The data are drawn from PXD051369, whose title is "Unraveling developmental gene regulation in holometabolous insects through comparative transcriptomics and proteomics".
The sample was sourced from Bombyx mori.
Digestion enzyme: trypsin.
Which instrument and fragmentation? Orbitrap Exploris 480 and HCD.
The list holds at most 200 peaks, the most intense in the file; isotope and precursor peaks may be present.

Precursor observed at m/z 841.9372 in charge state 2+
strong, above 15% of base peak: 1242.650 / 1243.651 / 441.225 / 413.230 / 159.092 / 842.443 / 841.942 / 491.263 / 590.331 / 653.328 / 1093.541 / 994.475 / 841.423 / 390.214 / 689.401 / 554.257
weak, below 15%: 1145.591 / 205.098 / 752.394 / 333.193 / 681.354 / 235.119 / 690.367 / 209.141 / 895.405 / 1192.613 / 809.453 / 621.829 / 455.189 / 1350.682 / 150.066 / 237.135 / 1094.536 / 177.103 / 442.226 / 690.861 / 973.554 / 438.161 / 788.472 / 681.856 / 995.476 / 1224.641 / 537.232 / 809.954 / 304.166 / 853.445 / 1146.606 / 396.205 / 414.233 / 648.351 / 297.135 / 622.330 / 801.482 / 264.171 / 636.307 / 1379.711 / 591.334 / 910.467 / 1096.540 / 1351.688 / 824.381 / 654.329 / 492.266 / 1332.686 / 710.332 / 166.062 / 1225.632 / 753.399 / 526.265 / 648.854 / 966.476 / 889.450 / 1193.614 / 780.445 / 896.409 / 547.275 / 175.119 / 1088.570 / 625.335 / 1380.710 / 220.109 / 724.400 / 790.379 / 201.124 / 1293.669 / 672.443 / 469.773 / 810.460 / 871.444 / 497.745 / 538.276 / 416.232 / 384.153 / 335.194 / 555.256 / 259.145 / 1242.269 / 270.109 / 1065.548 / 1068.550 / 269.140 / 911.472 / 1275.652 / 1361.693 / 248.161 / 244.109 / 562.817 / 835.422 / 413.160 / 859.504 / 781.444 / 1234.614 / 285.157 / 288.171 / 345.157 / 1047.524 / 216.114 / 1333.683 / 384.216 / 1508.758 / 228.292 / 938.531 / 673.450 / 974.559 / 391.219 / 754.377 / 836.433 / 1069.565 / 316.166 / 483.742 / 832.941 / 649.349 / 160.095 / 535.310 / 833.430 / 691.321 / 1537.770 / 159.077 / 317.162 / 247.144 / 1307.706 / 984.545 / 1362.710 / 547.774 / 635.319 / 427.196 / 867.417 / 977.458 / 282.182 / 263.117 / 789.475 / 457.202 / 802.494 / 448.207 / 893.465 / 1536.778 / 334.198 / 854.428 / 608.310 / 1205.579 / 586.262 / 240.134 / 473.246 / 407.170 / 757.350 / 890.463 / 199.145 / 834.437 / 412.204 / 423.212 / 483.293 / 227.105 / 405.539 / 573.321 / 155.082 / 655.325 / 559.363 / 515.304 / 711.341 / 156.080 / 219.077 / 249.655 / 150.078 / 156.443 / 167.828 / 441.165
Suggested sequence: GFVHPGDNAVVVTGWK
Reliability: 0.99
Formula: C78H115N21O21
Monoisotopic mass: 1681.8576 Da
Mass error: +1.3 ppm
Matched intensity: 73%
Cleavages seen: 14 of 15
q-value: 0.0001
Order taken from the database: G1-F2
Assigned peaks:
| m/z | ion |
|---|---|
| 155.082 | int PG |
| 159.077 | int TG |
| 159.092 | W immonium |
| 160.095 | W immonium iso1 |
| 177.103 | a2 |
| 199.145 | int VV |
| 201.124 | int VT |
| 205.098 | b2 |
| 209.141 | int VH-CO |
| 216.114 | int GW-CO |
| 235.119 | int HP |
| 237.135 | int VH |
| 244.109 | int GW |
| 247.144 | int FV |
| 270.109 | int PGD |
| 285.157 | int NAV |
| 304.166 | b3 |
| 316.166 | y2-NH3 |
| 333.193 | y2 |
| 334.198 | y2 iso1 |
| 345.157 | int TGW |
| 384.153 | int PGDN |
| 390.214 | y3 |
| 391.219 | y3 iso1 |
| 407.170 | int HPGD |
| 413.230 | a4 |
| 414.233 | a4 iso1 |
| 423.212 | b4-H2O |
| 441.225 | b4 |
| 442.226 | b4 iso1 |
| 448.207 | b9++ |
| 455.189 | int PGDNA |
| 473.246 | y4-H2O |
| 491.263 | y4 |
| 492.266 | y4 iso1 |
| 497.745 | b10++ |
| 538.276 | b5 |
| 547.275 | b11++ |
| 547.774 | b11++ iso1 |
| 554.257 | int PGDNAV |
| 555.256 | int PGDNAV iso1 |
| 590.331 | y5 |
| 591.334 | y5 iso1 |
| 621.829 | y12++ |
| 622.330 | y12++ iso1 |
| 681.354 | y13-H2O++ |
| 681.856 | y13-H2O++ iso1 |
| 689.401 | y6 |
| 690.367 | y13++ |
| 710.332 | b7 |
| 711.341 | b7 iso1 |
| 788.472 | y7 |
| 789.475 | y7 iso1 |
| 832.941 | precursor-H2O++ |
| 833.430 | precursor-NH3++ |
| 841.942 | precursor++ |
| 842.443 | precursor++ iso1 |
| 859.504 | y8 |
| 867.417 | a9 |
| 895.405 | b9 |
| 896.409 | b9 iso1 |
| 966.476 | a10 |
| 973.554 | y9 |
| 974.559 | y9 iso1 |
| 977.458 | b10-NH3 |
| 994.475 | b10 |
| 995.476 | b10 iso1 |
| 1065.548 | a11 |
| 1088.570 | y10 |
| 1093.541 | b11 |
| 1094.536 | b11 iso1 |
| 1145.591 | y11 |
| 1192.613 | b12 |
| 1193.614 | b12 iso1 |
| 1224.641 | y12-H2O |
| 1242.650 | y12 |
| 1243.651 | y12 iso1 |
| 1275.652 | b13-H2O |
| 1293.669 | b13 |
| 1332.686 | b14-H2O |
| 1333.683 | b14-H2O iso1 |
| 1350.682 | b14 |
| 1351.688 | b14 iso1 |
| 1361.693 | y13-H2O |
| 1379.711 | y13 |
| 1380.710 | y13 iso1 |
| 1508.758 | a15 |
| 1536.778 | b15 |
| 1537.770 | b15 iso1 |